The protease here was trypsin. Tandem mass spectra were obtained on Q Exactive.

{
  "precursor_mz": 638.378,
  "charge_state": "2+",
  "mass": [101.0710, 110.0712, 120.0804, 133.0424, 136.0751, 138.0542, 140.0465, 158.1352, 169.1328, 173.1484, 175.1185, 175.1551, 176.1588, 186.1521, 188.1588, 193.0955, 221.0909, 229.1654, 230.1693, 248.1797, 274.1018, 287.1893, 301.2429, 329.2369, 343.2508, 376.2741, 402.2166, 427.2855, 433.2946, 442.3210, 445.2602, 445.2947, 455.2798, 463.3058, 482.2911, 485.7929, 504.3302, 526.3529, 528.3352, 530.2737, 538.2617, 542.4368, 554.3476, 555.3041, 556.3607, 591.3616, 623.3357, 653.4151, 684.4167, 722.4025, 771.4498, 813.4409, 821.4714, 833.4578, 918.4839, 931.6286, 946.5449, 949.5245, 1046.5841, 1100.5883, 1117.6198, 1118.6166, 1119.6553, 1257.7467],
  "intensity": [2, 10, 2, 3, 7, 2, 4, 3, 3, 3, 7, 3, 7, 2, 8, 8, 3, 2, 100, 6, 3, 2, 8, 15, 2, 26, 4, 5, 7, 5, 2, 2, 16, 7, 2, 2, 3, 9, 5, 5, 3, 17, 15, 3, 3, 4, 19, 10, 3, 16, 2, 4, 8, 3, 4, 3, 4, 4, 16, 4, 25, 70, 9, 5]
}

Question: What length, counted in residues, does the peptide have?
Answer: 7 residues.

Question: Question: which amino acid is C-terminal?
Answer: Lysine, K.

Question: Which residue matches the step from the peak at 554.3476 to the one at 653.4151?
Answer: Gap 99.0675: valine (V), residue mass 99.0684.

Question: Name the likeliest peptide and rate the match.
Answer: (+229.16)-PQVVC(+57.02)SK(+229.16)
Chance of being right: 0.99

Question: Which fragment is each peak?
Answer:
376.2741: y1
463.3058: y2
623.3357: y3
722.4025: y4
821.4714: y5
949.5245: y6
455.2798: b2
554.3476: b3
653.4151: b4
813.4409: b5
445.2947: y2-H2O
427.2855: a2
526.3529: a3
101.0710: imm(Q)
133.0424: imm(C(cam))
230.1693: intact tag

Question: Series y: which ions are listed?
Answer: y1, y2, y3, y4, y5 and y6.

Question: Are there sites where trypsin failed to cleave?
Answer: None present.

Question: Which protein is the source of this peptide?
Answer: Small ribosomal subunit protein uS4 (NEMVEDRAFT_v1g237468, A7SS49), residues 2 to 8.